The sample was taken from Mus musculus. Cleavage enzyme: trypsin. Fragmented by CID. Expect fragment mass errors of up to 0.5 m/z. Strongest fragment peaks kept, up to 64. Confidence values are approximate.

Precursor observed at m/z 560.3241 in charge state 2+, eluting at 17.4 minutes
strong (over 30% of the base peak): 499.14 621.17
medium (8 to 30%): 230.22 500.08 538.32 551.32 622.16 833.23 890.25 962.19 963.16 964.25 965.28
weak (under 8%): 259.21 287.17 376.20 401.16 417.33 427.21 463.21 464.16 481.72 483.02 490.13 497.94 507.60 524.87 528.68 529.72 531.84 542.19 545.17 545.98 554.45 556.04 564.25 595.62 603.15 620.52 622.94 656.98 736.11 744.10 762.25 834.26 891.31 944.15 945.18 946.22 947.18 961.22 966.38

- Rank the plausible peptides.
  (tmt)-GPDGTSK(tmt) (prob. 0.99)

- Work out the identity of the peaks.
  287.17 = b1, 376.20 = y1, 463.21 = y2, 464.16 = y2 iso1, 499.14 = b3, 500.08 = b3 iso1, 538.32 = b4-H2O, 551.32 = parent-H2O²⁺, 603.15 = y4-H2O, 621.17 = y4, 622.16 = y4 iso1, 833.23 = y6, 834.26 = y6 iso1

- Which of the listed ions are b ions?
  b1 and b3.

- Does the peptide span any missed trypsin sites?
  None were missed.

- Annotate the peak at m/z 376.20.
  That's y1 at m/z 376.20, in other words the last residue (K), charge 1+.

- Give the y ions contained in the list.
  y1, y2, y4 and y6.